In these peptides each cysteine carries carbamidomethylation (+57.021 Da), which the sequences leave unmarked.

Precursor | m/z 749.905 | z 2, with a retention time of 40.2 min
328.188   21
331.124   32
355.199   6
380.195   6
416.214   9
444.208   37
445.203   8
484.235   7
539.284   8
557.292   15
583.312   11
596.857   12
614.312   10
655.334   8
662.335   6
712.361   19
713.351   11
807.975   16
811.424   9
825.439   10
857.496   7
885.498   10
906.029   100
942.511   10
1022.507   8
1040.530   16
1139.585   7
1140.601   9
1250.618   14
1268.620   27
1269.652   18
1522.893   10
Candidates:
  SGGEIIGPLSEVEVL | confident
Termini: one end was not made by the enzyme
Stretches of unproven order: S1-E4, P8-E11, E13-L15
Labelled peaks: 885.50: y8 | 942.51: y9 +G | 331.12: b4 | 444.21: b5 +I | 557.29: b6 +I | 614.31: b7 +G | 1040.53: b11 | 1139.59: b12 +V | 539.28: b6-H2O | 1022.51: b11-H2O | 1250.62: b13-H2O | 416.21: a5 | 328.19: VEV internal | 355.20: GPLS internal

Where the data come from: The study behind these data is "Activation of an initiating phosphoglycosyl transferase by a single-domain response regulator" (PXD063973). The sample was prepared from Myxococcus xanthus DK 1622. Conditions of this sample: strain: DK1622 background; material: cells. Enzyme used for proteolysis: trypsin. Acquired on Orbitrap Exploris 480 with HCD.